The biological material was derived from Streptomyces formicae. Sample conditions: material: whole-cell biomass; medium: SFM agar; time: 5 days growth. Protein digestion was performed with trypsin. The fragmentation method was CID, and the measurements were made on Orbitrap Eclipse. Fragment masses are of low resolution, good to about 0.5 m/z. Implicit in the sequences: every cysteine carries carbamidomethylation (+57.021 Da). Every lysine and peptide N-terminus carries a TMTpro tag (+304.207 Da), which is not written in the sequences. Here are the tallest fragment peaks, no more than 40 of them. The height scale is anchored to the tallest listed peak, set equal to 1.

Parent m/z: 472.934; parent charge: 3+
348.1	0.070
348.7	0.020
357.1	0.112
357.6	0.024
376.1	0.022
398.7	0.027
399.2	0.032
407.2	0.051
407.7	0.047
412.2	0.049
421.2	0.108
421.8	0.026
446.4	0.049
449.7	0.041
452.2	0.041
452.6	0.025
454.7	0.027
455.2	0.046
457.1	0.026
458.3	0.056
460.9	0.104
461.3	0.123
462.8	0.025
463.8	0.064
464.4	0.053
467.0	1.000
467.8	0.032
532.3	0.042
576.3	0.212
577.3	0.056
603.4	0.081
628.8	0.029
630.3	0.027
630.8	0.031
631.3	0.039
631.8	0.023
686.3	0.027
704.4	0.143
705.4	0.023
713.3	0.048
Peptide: GLGATHTVNSR
How sure: very high
Modifications: only the fixed ones
Elemental formula: C53[13C]7H102N18[15N]2O19
Theoretical neutral mass: 1415.7806 Da
Share of listed intensity explained: 61%
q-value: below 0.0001
Neutral mass: 1415.780 Da
Interpreted peaks: 376.1 (y3) | 576.3 (y5) | 713.3 (y6) | 357.1 (y6 2+) | 407.7 (y7 2+) | 532.3 (b3) | 603.4 (b4) | 704.4 (b5) | 421.2 (b6 2+) | 467.0 (prec-H2O 3+) | 577.3 (y5 13C) | 705.4 (b5 13C)